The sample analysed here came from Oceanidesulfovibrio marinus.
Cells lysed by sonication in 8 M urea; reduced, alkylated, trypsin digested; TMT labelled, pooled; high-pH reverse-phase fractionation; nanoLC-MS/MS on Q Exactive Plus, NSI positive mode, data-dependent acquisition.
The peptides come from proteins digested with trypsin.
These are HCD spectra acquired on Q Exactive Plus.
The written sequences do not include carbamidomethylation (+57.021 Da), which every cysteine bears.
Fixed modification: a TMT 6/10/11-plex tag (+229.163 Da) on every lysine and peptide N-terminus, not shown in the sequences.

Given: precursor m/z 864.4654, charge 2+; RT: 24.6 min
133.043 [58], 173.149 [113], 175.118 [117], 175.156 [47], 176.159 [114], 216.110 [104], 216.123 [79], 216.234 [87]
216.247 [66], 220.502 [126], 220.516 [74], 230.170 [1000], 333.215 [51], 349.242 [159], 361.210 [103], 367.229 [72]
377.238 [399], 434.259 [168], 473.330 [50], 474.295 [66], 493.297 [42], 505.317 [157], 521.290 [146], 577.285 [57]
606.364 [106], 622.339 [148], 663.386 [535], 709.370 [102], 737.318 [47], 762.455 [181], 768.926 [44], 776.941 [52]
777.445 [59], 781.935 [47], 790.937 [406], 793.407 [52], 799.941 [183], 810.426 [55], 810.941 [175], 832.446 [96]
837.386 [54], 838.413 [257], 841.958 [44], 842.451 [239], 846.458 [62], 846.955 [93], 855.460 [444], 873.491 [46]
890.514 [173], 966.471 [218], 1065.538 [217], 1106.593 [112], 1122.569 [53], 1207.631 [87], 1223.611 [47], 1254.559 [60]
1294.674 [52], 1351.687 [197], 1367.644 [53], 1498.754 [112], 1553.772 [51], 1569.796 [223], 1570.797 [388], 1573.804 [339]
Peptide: FGSTSEQVGTKE [99%]
Modifications: only the fixed ones
Precursor mass error: +1.1 ppm
Share of listed intensity explained: 59%
Neutral mass: 1726.916 Da
Residues the ladder does not order: none
Peak assignments:
230.17 → tag ion
349.24 → a1+
377.24 → b1+
434.26 → b2+
493.30 → a3+
505.32 → y2+
521.29 → b3+
606.36 → y3+
622.34 → b4+
663.39 → y4+
709.37 → b5+
762.46 → y5+
781.94 → b11-H2O++
790.94 → b11++
838.41 → b6+
855.46 → p-H2O++
873.49 → y6-NH3+
890.51 → y6+
966.47 → b7+
1065.54 → b8+
1106.59 → y8+
1122.57 → b9+
1207.63 → y9+
1223.61 → b10+
1294.67 → y10+
1351.69 → y11+